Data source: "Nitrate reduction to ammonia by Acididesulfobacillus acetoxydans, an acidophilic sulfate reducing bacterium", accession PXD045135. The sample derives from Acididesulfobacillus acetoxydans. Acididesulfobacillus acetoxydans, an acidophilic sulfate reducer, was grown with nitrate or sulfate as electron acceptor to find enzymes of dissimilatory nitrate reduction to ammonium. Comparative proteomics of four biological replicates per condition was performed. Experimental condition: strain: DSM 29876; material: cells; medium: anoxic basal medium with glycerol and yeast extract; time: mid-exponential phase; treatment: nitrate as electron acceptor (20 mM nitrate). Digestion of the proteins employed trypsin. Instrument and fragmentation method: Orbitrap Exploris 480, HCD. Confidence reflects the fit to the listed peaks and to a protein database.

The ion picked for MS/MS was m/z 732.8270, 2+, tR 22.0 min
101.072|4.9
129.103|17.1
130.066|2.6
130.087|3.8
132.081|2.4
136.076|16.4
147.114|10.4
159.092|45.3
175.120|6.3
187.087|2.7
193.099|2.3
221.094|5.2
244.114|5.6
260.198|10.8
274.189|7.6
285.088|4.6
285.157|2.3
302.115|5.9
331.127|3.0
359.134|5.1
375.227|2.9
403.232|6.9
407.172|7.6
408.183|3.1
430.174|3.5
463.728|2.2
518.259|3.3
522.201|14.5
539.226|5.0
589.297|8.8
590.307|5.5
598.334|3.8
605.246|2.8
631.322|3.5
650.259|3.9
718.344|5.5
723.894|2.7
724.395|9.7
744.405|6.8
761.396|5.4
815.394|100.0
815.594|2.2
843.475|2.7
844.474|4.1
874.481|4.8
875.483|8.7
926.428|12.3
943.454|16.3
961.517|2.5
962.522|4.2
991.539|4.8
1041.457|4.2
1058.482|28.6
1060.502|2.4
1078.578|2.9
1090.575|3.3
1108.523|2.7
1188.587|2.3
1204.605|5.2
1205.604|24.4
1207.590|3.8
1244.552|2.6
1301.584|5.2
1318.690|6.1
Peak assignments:
m/z 815.394: y7
m/z 159.092: immonium W
m/z 1058.482: y9
m/z 136.076: immonium Y
m/z 943.454: y8
m/z 522.201: b4
m/z 926.428: y8-NH3
m/z 589.297: y5
m/z 274.189: y2
m/z 407.172: b3
m/z 403.232: y3
m/z 175.120: y1
m/z 302.115: int. WD
m/z 718.344: y6
m/z 221.094: b2
m/z 1301.584: y11
m/z 101.072: immonium Q
m/z 1041.457: y9-NH3
m/z 650.259: b5
m/z 430.174: int. WDQ
m/z 518.259: y4
m/z 1244.552: y10
m/z 193.099: a2
Peptide matches:
#1 YGWDQPEADEVR - firm
PTMs: none
Calculated monoisotopic mass: 1463.6317 Da
Mass error: +5.3 ppm
Intensity explained: 60%
Backbone bonds with an ion: 11 of 11
From protein: Arylformamidase (DEACI_1601, A0A8S0W2S5)
Taxon: Acididesulfobacillus acetoxydans
Another precursor seems to contribute: RQELAYLSQDLK (2+, m/z 732.40): y1 147.114, y2 260.198, y3 375.227, b5 598.334, b6 761.396, b7 874.481, b8 961.517, b10 1204.605